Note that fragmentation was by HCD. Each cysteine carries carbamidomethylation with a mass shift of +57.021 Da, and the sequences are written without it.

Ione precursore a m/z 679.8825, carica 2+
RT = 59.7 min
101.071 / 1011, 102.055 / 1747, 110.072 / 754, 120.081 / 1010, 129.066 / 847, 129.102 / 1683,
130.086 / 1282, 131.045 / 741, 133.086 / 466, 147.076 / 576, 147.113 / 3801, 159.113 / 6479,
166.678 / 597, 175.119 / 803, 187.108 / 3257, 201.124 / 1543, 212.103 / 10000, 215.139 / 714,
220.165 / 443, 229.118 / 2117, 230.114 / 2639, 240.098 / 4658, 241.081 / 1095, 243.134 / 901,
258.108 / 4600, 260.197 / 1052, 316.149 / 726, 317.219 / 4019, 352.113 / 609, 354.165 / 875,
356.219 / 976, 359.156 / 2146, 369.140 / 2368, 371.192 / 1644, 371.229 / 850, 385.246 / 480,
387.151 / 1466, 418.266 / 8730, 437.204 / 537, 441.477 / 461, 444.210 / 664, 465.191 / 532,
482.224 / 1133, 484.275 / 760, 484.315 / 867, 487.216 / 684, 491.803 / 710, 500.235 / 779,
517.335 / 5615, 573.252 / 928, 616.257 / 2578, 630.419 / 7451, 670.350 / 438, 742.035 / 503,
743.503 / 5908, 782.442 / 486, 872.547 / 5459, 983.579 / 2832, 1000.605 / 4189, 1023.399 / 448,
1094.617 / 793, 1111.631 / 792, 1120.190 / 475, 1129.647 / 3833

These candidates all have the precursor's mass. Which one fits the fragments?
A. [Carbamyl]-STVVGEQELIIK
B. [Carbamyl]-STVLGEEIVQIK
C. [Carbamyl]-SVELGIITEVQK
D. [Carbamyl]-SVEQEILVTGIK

D fits best. Number of matched b and y ions: 3 for A, 3 for B, 6 for C and 15 for D.

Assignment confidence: 99%
What each peak is: 101.071: Q immonium | 102.055: E immonium | 129.102: y1-H2O | 130.086: y1-NH3 | 131.045: b1 | 147.113: y1 | 201.124: int VT | 212.103: b2-H2O | 215.139: int EI-CO | 229.118: int VE | 230.114: b2 | 240.098: int EQ-H2O | 243.134: int EI | 258.108: int EQ | 260.197: y2 | 317.219: y3 | 356.219: int EIL | 359.156: b3 | 369.140: int EQE-H2O | 371.192: int QEI | 371.229: int LVTG | 387.151: int EQE | 418.266: y4 | 484.275: int QEIL | 487.216: b4 | 491.803: y9-H2O^2 | 500.235: int EQEI | 517.335: y5 | 616.257: b5 | 630.419: y6 | 743.503: y7 | 872.547: y8 | 983.579: y9-NH3 | 1000.605: y9 | 1111.631: y10-H2O | 1129.647: y10